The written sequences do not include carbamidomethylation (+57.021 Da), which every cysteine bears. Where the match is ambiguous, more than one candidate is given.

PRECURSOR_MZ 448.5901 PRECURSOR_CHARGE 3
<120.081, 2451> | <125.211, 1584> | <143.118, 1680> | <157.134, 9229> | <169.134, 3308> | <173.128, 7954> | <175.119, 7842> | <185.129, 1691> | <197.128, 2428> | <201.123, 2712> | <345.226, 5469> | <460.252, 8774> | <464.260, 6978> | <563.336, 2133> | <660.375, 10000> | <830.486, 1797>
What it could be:
* ALESLGISLDAVR	0.99
Modifications: none
Measured neutral mass: 1342.748 Da
Stretches of unproven order: A1-L2, E3-L5, G6-I7, S8-L9, A11-V12
Peak identities:
- 660.375: y6
- 157.134: a2
- 460.252: y4
- 173.128: int SL-28
- 175.119: y1
- 345.226: y3
- 201.123: int SL
- 830.486: y8
- 185.129: b2

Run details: Sample species: Microbacterium sp. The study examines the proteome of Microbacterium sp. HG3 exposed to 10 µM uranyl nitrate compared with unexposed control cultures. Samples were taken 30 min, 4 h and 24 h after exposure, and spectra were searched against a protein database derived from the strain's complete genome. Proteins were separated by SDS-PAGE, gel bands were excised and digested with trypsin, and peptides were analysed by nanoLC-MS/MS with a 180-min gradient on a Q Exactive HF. Sample conditions: strain: HG3. Digest: trypsin. These spectra were measured on Q Exactive HF.